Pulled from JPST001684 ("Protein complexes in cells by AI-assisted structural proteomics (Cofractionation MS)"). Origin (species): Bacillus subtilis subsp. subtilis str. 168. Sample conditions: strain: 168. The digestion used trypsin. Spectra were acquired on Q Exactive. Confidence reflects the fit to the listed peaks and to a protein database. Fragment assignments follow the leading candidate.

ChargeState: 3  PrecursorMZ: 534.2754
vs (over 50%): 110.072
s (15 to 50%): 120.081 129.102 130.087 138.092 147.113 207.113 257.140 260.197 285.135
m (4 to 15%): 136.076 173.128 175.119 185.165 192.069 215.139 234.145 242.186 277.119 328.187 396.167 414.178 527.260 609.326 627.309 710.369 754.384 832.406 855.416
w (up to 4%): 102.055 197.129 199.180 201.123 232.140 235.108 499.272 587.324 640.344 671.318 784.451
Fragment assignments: 102.055 imm E, 110.072 imm H, 120.081 imm F, 129.102 y1-H2O, 130.087 y1-NH3, 136.076 imm Y, 147.113 y1, 242.186 y2-H2O, 257.140 a2, 260.197 y2, 277.119 internal FE, 285.135 b2, 396.167 b3-H2O, 414.178 b3, 527.260 b4, 609.326 y5, 640.344 b5, 671.318 b11++, 710.369 y6, 754.384 b6
Leading candidate: HFELINHTGYELK (0.99)
Error: -0.1 ppm
Intensity explained: 74%
Bond coverage: 9 of 12
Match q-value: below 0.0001
From protein: Bifunctional cytochrome P450/NADPH--P450 reductase 2 (cypB, O08336)
Position in protein: 423-435
Observed mass: 1599.804 Da